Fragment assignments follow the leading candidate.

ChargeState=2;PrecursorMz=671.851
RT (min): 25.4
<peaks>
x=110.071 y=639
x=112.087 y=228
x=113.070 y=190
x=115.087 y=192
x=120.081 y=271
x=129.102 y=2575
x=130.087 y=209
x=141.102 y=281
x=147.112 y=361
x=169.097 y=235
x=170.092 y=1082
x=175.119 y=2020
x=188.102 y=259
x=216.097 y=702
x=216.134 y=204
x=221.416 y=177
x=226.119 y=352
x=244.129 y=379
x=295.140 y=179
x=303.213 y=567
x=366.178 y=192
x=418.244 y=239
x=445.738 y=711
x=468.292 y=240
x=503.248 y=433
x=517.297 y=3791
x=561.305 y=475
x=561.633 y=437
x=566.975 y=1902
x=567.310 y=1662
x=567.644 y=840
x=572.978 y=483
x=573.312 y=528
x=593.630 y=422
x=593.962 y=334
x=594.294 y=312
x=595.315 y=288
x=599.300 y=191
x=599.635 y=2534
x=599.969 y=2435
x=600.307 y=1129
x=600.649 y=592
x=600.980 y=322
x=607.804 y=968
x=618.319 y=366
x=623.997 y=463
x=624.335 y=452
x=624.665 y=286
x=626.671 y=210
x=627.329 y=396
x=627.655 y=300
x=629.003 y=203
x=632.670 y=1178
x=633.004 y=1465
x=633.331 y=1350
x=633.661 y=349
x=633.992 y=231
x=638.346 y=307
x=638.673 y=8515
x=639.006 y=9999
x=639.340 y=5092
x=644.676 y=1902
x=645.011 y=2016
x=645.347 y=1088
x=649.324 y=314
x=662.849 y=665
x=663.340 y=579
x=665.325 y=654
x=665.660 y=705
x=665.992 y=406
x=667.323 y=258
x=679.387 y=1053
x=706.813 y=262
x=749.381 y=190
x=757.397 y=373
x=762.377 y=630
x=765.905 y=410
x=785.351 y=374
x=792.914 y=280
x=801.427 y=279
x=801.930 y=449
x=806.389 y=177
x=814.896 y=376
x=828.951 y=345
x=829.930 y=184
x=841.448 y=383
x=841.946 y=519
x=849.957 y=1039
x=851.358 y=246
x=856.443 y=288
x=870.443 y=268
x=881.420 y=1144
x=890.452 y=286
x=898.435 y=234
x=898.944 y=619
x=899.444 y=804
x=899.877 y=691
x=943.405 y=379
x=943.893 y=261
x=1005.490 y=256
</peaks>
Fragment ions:
112.087 → imm. R-NH3
129.102 → y1-H2O
130.087 → y1-NH3
147.112 → y1
303.213 → y2
418.244 → y3
445.738 → y7²⁺
503.248 → y8²⁺
633.331 → y5
662.849 → precursor-H2O²⁺
663.340 → precursor-NH3²⁺
762.377 → y6
890.452 → y7
1005.490 → y8
ID: [-17.0265]-QLIDKETNDRK
Conf.: probable
Molecular formula: C56H95N17O21; Calculated monoisotopic mass: 1341.6888 Da; Bond coverage: 7 of 10; From protein: Desmoplakin (DSP, P15924); Protein's organism: Homo sapiens; Precursor neutral mass: 1341.687 Da; Residues whose order the peaks leave open: Q1-I3, T7-N8

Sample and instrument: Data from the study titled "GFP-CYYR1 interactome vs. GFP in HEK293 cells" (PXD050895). Organism(s): Homo sapiens. Conditions of this sample: strain: HEK293; material: cell lysate; extract: GFP-Trap affinity pull-down. Proteolytic enzyme: trypsin. Measured on Q Exactive HF-X (HCD).